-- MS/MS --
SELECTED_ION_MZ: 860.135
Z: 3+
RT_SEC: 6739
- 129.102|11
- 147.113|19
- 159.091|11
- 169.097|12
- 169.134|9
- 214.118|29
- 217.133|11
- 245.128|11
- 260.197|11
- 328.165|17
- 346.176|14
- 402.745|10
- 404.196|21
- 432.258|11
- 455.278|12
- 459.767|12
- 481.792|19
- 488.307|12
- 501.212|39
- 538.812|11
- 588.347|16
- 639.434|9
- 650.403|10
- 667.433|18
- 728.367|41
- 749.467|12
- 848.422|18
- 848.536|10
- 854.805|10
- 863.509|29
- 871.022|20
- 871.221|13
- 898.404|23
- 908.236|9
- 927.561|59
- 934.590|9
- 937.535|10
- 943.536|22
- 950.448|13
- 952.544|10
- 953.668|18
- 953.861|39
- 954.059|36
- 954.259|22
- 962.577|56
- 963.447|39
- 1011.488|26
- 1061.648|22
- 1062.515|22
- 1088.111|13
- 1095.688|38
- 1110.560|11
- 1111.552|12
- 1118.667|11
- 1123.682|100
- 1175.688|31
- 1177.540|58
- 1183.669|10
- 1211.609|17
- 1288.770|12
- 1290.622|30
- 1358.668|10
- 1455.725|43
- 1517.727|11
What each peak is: 147.113 y1 +K; 260.197 y2 +I; 488.307 y4 +DI; 848.422 y7 +C(cam)AE; 963.447 y8 +D; 1062.515 y9 +V; 1177.540 y10 +D; 1290.622 y11 +L; 214.118 b2 +VN; 863.509 b8; 432.258 b8^2+; 962.577 b9 +V; 481.792 b9^2+; 1061.648 b10 +V; 1118.667 b11 +G; 1175.688 b12 +G; 588.347 b12^2+; 1288.770 b13 +L; 129.102 y1-H2O; 650.403 int. PSRLPV
Proposed peptide: VNPSRLPVVVGGLLDVDC(cam)AEDIIK
Probability correct: 99%
Also possible: n/a
Formula: C113H192N30O36S; Calculated mass: 2577.3836 Da; Backbone bonds with an ion: 14 of 23; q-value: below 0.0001; From protein: Clathrin heavy chain (LOC113493842, A0A7E5VH70); Protein positions: 814-837; Taxon: Trichoplusia ni

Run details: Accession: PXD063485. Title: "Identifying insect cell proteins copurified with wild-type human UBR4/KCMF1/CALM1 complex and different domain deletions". The sample analysed here came from Trichoplusia ni. Sample conditions: strain: High Five cells; material: purified recombinant human UBR4/KCMF1/CALM1 complex with copurified insect proteins; extract: HisTrap affinity and size-exclusion purification. The peptides come from proteins digested with trypsin. Mass spectrometer: Orbitrap Exploris 480. Fragmentation method: HCD.